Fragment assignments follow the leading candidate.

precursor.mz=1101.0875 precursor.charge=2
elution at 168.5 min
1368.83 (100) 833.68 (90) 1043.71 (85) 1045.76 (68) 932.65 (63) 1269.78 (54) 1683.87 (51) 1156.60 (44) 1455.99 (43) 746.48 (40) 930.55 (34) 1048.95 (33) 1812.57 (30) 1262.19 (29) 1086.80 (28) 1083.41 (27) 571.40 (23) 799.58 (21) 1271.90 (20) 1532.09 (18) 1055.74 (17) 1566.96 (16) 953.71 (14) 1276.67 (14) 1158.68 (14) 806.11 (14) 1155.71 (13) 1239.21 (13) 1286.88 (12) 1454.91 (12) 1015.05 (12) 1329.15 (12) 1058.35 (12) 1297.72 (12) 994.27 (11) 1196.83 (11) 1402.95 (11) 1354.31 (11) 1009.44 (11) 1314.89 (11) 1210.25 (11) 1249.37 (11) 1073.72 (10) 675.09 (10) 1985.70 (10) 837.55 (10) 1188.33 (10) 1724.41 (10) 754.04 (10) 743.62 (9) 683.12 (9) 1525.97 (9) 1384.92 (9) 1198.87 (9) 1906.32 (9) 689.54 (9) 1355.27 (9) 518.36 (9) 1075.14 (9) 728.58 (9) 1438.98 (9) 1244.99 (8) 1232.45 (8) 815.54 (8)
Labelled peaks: y4 (518.36), y6 (746.48), y7 (833.68), y8 (932.65), y9 (1045.76), y10 (1158.68), y11 (1271.90), y12 (1402.95), y13 (1532.09), b5 (571.40), b7 (799.58), b8 (930.55), b9 (1043.71), b10 (1156.60), b11 (1269.78), b12 (1368.83), b13 (1455.99), b15 (1683.87), y6-H2O (728.58), y7-H2O (815.54), y12-H2O (1384.92), b14-H2O (1566.96)
Leading candidate: [Carbamyl]-GIDELVEMILLVSEVEELK - probable, 90%
Calculated monoisotopic mass: 2200.1549 Da
Precursor error: +2.5 ppm
Matched intensity: 60%
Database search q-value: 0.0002
Precursor neutral mass: 2200.160 Da
Order not fixed by the main ion series: G1-L5, E14-V15, E16-K19

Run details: Taxon: Bacillus subtilis subsp. subtilis str. 168. Sample conditions: strain: 168 trp+; material: cells; extract: Lys-C digest; method: LTQ Orbitrap Elite, CID. Fragmentation method: CID. Fragment tolerance: 0.5 m/z.